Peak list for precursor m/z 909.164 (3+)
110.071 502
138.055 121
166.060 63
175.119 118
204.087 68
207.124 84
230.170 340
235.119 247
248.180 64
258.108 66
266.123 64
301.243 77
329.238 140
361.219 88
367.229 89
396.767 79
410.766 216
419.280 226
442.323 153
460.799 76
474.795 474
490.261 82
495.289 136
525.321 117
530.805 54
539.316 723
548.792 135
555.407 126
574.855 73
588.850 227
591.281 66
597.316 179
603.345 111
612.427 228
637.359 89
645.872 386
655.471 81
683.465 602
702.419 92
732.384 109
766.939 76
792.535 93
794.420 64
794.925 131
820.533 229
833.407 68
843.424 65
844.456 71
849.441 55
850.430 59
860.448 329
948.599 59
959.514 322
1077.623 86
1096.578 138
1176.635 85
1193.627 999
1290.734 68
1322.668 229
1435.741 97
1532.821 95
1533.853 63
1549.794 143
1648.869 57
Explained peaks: y1 +R at 175.119, y3 +VS at 361.219, y4 +E at 490.261, y5 +I at 603.345, y6 +E at 732.384, y7 +Q at 860.448, y8 +V at 959.514, y9 +H at 1096.578, y9++ at 548.792, y10 +P at 1193.627, y10++ at 597.316, y11 +E at 1322.668, y12 +L at 1435.741, y13 +N at 1549.794, y14 +V at 1648.869, b1 +[+229.1629]-V at 329.238, b2 +I at 442.323, b3 +L at 555.407, b4 +G at 612.427, b5 +A at 683.465, b6++ +H at 410.766, b7++ +Q at 474.795, b8 +E at 1077.623, b8++ at 539.316, b9++ +V at 588.850, b10 +N at 1290.734, b10++ at 645.872, b11++ +L at 702.419, b12++ +E at 766.939, y7-NH3 at 843.424, b8-NH3++ at 530.805, b10-NH3++ at 637.359, a1 at 301.243, a5 at 655.471, int. PH-CO at 207.124, int. PH at 235.119, int. QE at 258.108, int. HQ at 266.123, immonium H at 110.071, tag ion at 230.170
Best match: [+229.1629]-VILGAHQEVNLEPHVQEIEVSR
Chance of being right: 99%
Modified residues: a TMT 6/10/11-plex tag on the N-terminus; Matched intensity: 79%; Bonds covered: 20 of 21; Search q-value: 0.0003; Protein match: Plasminogen (PLG, P00747); Protein positions: 635-656; Taxon: Homo sapiens; Measured neutral mass: 2724.470 Da; Order taken from the database: V20-S21

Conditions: This one is from Homo sapiens. The proteins had been digested by trypsin. Fragmentation: HCD; instrument: Orbitrap Exploris 480.